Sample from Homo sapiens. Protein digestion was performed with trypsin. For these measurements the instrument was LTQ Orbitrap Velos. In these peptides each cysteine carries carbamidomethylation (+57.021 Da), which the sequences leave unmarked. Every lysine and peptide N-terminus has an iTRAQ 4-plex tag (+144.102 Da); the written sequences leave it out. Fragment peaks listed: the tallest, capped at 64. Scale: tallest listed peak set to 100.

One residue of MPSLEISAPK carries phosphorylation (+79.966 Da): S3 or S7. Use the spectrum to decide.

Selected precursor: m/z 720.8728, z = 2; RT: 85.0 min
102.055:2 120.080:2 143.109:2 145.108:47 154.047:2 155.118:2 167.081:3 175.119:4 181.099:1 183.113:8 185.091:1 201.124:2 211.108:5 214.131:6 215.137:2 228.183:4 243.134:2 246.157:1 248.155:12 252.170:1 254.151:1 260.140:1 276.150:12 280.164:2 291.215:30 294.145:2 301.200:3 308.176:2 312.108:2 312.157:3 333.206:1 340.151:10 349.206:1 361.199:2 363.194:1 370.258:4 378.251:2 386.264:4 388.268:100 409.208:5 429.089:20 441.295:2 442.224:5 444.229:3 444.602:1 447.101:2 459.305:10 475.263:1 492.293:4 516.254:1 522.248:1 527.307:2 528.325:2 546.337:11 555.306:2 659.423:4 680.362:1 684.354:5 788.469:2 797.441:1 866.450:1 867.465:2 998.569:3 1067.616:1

The site of modification is S3; the peptide is MPS[Phospho]LEISAPK. ion(s): y4 at 546.337, y5 at 659.423 and y6 at 788.469 | fits: S3 | does not fit: S7.

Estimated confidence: high
Explained peaks: {"imm. E": 102.055, "whole tag": 145.108, "internal-IS-H2O": 183.113, "internal-IS": 201.124, "internal-LE-CO": 215.137, "internal-LE": 243.134, "a1": 248.155, "b1": 276.150, "y1": 291.215, "y2-H2O": 370.258, "y2": 388.268, "y3-H2O": 441.295, "b3-H3PO4": 442.224, "y3": 459.305, "y4-H2O": 528.325, "y4": 546.337, "b4-H3PO4": 555.306, "y5": 659.423, "b5-H3PO4": 684.354, "y6": 788.469, "b6-H3PO4": 797.441, "y9-H3PO4": 1067.616}